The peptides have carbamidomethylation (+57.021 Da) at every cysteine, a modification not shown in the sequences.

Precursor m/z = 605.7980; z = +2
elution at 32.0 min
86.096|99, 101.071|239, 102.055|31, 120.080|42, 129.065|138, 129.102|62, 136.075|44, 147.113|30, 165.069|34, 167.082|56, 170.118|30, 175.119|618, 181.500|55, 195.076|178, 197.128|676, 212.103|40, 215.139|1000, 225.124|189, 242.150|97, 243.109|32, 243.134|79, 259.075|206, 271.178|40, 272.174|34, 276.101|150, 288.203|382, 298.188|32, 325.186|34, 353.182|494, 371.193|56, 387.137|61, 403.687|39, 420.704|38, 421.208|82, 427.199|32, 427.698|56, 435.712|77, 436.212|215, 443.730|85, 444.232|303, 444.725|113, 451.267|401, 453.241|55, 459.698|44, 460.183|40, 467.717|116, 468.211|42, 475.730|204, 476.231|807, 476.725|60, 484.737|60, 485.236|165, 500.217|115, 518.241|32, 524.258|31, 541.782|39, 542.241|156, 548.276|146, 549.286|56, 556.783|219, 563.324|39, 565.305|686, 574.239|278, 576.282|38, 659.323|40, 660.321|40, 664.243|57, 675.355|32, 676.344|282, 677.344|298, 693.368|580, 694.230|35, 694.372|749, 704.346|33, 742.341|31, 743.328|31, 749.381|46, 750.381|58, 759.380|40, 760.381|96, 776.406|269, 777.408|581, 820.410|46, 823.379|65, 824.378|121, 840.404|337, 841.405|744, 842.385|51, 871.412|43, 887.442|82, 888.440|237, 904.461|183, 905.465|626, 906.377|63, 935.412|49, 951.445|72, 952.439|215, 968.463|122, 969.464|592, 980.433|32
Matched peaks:
- y1, 175.119
- y2, 288.203
- y3, 451.267
- y4, 565.305
- y5, 693.368
- y6, 840.404
- y6++, 420.704
- y7, 968.463
- y7++, 484.737
- b2, 243.134
- b3, 371.193
- y2-NH3, 271.178
- y5-NH3, 676.344
- y6-CH4SO, 776.406
- y6-NH3, 823.379
- y7-CH4SO, 904.461
- y7-NH3, 951.445
- b2-H2O, 225.124
- b3-H2O, 353.182
- b4-H2O, 500.217
- a1, 102.055
- a2, 215.139
- imm L/I, 86.096
- imm Q, 101.071
- imm Y, 136.075
Candidate peptides: {"EIQM[Oxidation]QNYLR": 0.99}
PTMs: oxidation on M4; Theoretical neutral mass: 1209.5812 Da; Error: +0.2 ppm; Matched intensity: 38%; Observed mass: 1209.581 Da

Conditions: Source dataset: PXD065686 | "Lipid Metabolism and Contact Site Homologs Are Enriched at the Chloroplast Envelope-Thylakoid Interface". Taxonomy: Lathyrus oleraceus. Recorded for this sample: material: chloroplast membrane fraction; extract: sucrose gradient membrane fraction, in-gel tryptic digest. Digestion was done with trypsin. What were the spectra measured on? Orbitrap Eclipse.